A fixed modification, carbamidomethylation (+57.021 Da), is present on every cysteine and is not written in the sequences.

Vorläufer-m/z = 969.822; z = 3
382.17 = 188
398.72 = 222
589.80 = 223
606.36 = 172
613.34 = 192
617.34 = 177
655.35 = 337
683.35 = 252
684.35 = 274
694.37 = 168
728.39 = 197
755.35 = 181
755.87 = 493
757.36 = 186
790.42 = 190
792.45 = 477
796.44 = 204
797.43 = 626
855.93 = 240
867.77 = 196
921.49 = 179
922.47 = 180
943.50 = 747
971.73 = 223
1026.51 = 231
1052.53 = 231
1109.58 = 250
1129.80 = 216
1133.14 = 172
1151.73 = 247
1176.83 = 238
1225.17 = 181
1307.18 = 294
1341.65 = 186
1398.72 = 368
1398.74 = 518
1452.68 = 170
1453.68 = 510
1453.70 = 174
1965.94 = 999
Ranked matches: {"HGDLLFLFPSSLAGPSSEMETSTSVGLK": "90%"}
PTMs: none
Calculated mass: 2906.4372 Da
Matched intensity: 34%
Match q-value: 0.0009
Taxon: Mus musculus
Observed mass: 2906.444 Da
Order not shown by the fragments: H1-F6, P9-A13, P15-E18, T21-K28
What each peak is: b7 2+ at 398.72 | b12-H2O 2+ at 655.35 | b6 at 683.35 | b14 2+ at 728.39 | y15 2+ at 755.35 | y8 at 792.45 | b7 at 796.44 | y9 at 921.49 | b8 at 943.50 | y10 at 1052.53 | b10-H2O at 1109.58 | b13 at 1398.74 | y14 at 1452.68

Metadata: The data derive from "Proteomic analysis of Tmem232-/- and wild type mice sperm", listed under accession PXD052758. Derived from Mus musculus. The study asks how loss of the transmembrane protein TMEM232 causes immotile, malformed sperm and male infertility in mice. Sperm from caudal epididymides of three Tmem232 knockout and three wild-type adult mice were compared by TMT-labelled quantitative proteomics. Conditions of this sample: material: sperm from caudal epididymis; time: 8 weeks old; multiplexed genotypes: Tmem232 knockout and wild type. The peptides come from proteins digested with trypsin. The instrument was timsTOF Pro. The peak lists were processed by MaxQuant, which moves fragments of known charge to their 1+ m/z.